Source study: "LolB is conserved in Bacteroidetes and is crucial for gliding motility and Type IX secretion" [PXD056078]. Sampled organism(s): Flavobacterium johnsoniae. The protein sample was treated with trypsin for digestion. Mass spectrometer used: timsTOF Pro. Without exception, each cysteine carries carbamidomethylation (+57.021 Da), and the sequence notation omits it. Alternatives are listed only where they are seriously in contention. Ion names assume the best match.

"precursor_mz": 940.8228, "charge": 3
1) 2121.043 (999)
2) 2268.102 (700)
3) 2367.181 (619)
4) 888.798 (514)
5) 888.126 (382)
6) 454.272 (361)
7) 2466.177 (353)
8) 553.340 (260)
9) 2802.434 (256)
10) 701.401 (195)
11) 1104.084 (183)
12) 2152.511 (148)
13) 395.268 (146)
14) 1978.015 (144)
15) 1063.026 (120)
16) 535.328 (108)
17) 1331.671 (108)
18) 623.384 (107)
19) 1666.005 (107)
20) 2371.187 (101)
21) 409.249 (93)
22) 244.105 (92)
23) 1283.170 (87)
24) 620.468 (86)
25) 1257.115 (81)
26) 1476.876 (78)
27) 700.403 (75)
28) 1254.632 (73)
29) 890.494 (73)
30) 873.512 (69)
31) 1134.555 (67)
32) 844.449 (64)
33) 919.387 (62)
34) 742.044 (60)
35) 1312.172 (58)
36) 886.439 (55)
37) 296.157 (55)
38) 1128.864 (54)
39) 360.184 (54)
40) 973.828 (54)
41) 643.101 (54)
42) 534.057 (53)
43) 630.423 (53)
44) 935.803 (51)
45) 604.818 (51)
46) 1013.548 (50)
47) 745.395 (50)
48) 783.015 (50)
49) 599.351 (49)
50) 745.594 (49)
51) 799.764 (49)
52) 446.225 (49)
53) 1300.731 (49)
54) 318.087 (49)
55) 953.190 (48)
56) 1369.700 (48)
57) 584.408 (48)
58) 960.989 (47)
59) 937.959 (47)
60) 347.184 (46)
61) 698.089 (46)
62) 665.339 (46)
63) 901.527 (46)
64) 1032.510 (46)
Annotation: 395.268 internal PVVV; 446.225 y4; 454.272 b5; 535.328 b6-H2O; 553.340 b6; 700.403 b7; 844.449 b9; 888.126 y24^3; 1032.510 y18^2; 1134.555 y20^2; 1283.170 y23^2; 1331.671 y24^2; 2121.043 y19; 2268.102 y20; 2367.181 y21
Peptide matches:
* GTPVVVFGSYDFDGPKPWLQLASDPK, high
Modifications: none
Formula: C133H194N30O38
Monoisotopic mass: 2819.4170 Da
Protein match: L,D-transpeptidase catalytic domain (SAMN05444388_10643, A0A1M5PT03)
Protein's organism: Flavobacterium johnsoniae
Measured neutral mass: 2819.447 Da